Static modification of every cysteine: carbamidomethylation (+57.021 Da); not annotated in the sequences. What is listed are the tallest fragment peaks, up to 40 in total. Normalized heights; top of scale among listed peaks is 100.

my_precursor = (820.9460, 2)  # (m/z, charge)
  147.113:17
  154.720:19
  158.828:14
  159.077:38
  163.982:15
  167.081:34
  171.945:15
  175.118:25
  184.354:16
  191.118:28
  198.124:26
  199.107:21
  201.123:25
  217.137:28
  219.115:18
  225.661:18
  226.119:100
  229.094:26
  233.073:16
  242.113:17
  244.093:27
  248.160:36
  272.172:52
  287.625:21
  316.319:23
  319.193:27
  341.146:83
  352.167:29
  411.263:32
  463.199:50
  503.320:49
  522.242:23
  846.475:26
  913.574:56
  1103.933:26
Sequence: PQDATTNPSLILAATK
Confidence in the match: 90%
Calculated mass: 1639.8781 Da; Precursor mass error: -0.4 ppm; Explained intensity: 37%; Bond coverage: 6 of 15; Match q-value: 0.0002; Source protein: Transaldolase (MMYC01_207653, A0A175VW03); Location: 30-45; Observed mass: 1639.877 Da
What each peak is: 147.113 -> y1+; 198.124 -> a2+; 226.119 -> b2+; 248.160 -> y2+; 341.146 -> b3+; 411.263 -> internal-PSLI; 503.320 -> y5+; 913.574 -> y9+

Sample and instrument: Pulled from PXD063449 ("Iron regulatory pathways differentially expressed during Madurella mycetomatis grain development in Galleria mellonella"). The sample was prepared from Madurella mycetomatis. Experimental condition: strain: MM55; material: mycelia; treatment: iron limitation; time: 7 days; medium: iron-deplete yeast nitrogen base with glucose and glutamine, pH 6.5; extract: SDS lysate, FASP tryptic digest. For digestion, trypsin was used. Acquisition details: instrument Q Exactive, fragmentation HCD.